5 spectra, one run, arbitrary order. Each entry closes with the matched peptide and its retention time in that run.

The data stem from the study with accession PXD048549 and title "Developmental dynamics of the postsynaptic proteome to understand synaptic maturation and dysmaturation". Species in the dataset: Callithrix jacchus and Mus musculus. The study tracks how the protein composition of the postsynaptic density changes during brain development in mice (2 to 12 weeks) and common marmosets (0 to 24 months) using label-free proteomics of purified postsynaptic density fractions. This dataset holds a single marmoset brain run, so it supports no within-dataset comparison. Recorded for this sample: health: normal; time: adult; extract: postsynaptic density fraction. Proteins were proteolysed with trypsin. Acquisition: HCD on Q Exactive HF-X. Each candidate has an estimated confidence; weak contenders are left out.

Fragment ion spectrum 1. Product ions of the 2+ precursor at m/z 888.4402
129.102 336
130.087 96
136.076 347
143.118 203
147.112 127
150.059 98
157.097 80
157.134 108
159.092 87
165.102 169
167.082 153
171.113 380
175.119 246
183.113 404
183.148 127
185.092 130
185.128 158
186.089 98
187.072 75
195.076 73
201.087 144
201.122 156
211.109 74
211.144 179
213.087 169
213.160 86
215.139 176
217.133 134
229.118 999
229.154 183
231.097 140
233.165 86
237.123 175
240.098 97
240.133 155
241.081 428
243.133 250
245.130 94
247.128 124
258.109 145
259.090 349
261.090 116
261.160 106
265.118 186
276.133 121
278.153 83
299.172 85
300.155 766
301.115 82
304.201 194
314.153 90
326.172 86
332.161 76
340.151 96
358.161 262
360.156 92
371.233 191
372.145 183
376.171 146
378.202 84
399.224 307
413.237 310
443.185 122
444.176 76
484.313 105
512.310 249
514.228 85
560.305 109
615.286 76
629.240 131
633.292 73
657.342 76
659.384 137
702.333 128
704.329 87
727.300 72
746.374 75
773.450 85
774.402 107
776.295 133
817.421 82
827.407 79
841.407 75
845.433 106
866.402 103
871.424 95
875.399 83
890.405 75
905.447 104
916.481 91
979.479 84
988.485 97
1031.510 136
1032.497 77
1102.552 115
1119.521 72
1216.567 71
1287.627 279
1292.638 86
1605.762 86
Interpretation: VAEVLFDAADANAIEEV [very high, 99%]
Identified fragments:
143.118 a2
171.113 b2
229.118 y2-H2O
247.128 y2
258.109 internal-DAA
299.172 internal-NAI
300.155 b3
301.115 internal-DAN
358.161 y3-H2O
376.171 y3
399.224 b4
413.237 internal-AEVL
484.313 a5
512.310 b5
659.384 b6
774.402 b7
845.433 b8
916.481 b9
1031.510 b10
1102.552 b11
1216.567 b12
1287.627 b13
1605.762 y15
RT (min): 222.1

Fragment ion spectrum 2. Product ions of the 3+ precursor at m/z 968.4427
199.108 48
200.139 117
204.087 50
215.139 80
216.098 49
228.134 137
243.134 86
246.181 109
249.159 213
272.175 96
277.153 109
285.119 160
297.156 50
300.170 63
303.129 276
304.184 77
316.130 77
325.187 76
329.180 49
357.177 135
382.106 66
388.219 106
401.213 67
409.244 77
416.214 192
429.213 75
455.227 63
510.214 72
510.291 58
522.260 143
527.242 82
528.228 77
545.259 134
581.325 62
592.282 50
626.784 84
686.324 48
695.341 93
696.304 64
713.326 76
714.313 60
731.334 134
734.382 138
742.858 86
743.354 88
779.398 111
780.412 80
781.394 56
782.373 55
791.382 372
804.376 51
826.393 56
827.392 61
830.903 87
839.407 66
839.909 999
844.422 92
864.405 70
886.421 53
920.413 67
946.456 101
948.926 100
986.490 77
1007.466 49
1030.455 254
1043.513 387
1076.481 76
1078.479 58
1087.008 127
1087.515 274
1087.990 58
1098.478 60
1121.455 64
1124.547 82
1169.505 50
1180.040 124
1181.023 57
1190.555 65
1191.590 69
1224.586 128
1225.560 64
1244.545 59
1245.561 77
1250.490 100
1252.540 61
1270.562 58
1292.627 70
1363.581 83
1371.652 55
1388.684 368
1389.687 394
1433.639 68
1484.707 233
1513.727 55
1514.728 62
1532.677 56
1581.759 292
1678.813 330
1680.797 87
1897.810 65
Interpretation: STNLEWLYGC[Carboxymethyl]PPPYHTFEEATYVK [very high, 99%]
Identified fragments:
200.139 internal-NL-CO
215.139 internal-LE-CO
216.098 internal-TN
228.134 internal-NL
243.134 internal-LE
246.181 y2
249.159 internal-LY-CO
272.175 internal-WL-CO
277.153 internal-LY
285.119 b3-H2O
300.170 internal-WL
303.129 b3
316.130 internal-EW
329.180 internal-TNL
357.177 internal-NLE
382.106 internal-YGC[Carboxymethyl]
388.219 a4
409.244 y3
416.214 b4
429.213 internal-LEW
455.227 internal-PPPY
510.291 y4
527.242 b5-H2O
528.228 b5-NH3
545.259 b5
581.325 y5
713.326 b6-H2O
714.313 b6-NH3
731.334 b6
742.858 y12 2+
743.354 internal-PPYHTF
782.373 y13-H2O 2+
791.382 y13 2+
827.392 b7-NH3
830.903 y14-H2O 2+
839.407 y7
839.909 y14 2+
844.422 b7
920.413 y15 2+
948.926 y16 2+
986.490 y8
1030.455 y17 2+
1078.479 y18-NH3 2+
1087.008 y18 2+
1087.515 y18 2+ isotope
1180.040 y19 2+
1224.586 y10
1244.545 y20 2+
1484.707 y12
1581.759 y13
1678.813 y14
RT (min): 219.1

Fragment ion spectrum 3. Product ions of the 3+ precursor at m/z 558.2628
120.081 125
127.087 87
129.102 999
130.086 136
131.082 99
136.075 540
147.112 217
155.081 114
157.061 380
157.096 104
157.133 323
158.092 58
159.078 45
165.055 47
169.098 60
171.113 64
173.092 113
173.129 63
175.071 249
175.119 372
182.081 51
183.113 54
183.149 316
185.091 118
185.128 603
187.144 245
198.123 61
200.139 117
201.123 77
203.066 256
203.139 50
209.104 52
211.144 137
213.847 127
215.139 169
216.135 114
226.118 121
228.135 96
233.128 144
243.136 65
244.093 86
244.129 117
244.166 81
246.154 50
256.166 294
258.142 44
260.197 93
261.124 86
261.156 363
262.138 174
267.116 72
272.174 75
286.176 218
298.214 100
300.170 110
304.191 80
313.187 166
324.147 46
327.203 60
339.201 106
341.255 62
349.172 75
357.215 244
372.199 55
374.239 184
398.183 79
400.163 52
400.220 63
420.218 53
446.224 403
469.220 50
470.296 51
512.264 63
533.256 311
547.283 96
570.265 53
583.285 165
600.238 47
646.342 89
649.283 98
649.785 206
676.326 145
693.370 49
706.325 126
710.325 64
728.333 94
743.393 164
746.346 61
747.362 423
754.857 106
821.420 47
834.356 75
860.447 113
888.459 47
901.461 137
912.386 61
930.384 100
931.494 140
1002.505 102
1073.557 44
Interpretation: SDPYHATTGPLSPSKD [very high, 99%]
Identified fragments:
136.075 imm. Y
175.071 a2
203.066 b2
244.129 y2-H2O
262.138 y2
313.187 internal-PSK
349.172 y3
372.199 y7 2+
398.183 internal-PYH
400.220 internal-SPSK
446.224 y4
469.220 internal-PYHA
533.256 y5
570.265 internal-PYHAT
600.238 b5
646.342 y6
706.325 b14 2+
743.393 y7
901.461 y9
912.386 b9-H2O
930.384 b9
1002.505 y10
1073.557 y11
RT (min): 131.7

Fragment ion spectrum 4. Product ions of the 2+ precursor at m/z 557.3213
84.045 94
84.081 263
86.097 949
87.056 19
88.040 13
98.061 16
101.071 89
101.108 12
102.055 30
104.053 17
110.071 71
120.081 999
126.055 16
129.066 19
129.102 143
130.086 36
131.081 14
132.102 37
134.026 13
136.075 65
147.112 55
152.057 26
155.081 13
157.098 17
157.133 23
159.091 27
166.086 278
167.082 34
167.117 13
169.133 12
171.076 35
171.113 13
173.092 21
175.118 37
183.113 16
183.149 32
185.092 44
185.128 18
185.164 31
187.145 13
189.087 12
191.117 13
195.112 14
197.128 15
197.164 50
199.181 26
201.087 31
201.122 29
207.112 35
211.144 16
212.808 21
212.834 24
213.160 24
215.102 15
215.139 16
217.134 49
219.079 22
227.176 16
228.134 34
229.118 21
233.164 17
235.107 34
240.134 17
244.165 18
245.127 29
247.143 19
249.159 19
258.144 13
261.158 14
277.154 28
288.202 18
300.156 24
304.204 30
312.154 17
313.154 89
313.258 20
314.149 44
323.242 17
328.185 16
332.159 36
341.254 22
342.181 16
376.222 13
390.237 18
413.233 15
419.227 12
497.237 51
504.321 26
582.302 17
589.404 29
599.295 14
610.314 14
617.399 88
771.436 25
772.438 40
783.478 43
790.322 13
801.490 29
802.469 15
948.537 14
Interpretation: KVLYLPSFF [high, 95%]
Identified fragments:
84.081 imm. K-NH3
86.097 imm. L/I
101.108 a1
120.081 imm. F
136.075 imm. Y
157.098 internal-PS-CO
166.086 y1
167.082 internal-PS-H2O
185.092 internal-PS
185.164 internal-VL-CO
207.112 internal-SF-CO
211.144 b2-NH3
213.160 internal-VL
235.107 internal-SF
249.159 internal-LY-CO
277.154 internal-LY
313.154 y2
313.258 a3
314.149 internal-PSF-H2O
323.242 b3-H2O
332.159 internal-PSF
341.254 b3
376.222 internal-VLY
390.237 internal-LYL
497.237 y4
504.321 b4
589.404 a5
610.314 y5
617.399 b5
783.478 b7-H2O
801.490 b7
RT (min): 222.3

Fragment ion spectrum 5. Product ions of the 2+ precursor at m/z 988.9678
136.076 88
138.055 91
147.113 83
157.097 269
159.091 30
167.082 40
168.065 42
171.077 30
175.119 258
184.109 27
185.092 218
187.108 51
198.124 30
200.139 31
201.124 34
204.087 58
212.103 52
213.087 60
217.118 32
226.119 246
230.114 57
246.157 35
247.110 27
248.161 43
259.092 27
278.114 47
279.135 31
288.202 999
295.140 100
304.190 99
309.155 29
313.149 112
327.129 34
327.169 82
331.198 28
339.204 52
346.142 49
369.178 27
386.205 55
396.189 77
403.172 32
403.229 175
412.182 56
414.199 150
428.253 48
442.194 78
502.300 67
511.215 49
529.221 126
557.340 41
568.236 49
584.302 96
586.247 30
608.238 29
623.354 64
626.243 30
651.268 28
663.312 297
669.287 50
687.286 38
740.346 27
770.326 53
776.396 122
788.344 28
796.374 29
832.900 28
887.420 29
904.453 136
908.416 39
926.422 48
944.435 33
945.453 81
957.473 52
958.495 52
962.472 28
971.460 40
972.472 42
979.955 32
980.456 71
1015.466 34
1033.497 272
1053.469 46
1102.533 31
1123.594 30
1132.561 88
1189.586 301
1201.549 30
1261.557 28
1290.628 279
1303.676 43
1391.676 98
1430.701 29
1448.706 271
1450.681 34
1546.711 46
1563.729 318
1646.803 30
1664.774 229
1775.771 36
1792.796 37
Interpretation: SPQTN[Deamidated]GTTGVEQIC[Carboxymethyl]VDIR [very high, 99%]
Identified fragments:
157.097 a2
167.082 b2-H2O
175.119 y1
185.092 b2
198.124 internal-PQ-CO
212.103 internal-QT-H2O
226.119 internal-PQ
230.114 internal-QT
288.202 y2
295.140 b3-H2O
309.155 internal-PQT-H2O
313.149 b3
327.169 internal-PQT
386.205 y3-NH3
396.189 b4-H2O
403.229 y3
414.199 b4
442.194 internal-PQTN[Deamidated]
502.300 y4
511.215 b5-H2O
529.221 b5
568.236 b6-H2O
586.247 b6
663.312 y5
669.287 b7-H2O
687.286 b7
770.326 b8-H2O
776.396 y6
788.344 b8
832.900 y15 2+
887.420 y7-NH3
904.453 y7
926.422 b10-H2O
944.435 b10
945.453 y17 2+
979.955 prec-H2O 2+
980.456 prec-NH3 2+
1033.497 y8
1132.561 y9
1189.586 y10
1201.549 b12
1290.628 y11
1391.676 y12
1430.701 y13-H2O
1448.706 y13
1546.711 y14-NH3
1563.729 y14
1664.774 y15
RT (min): 200.9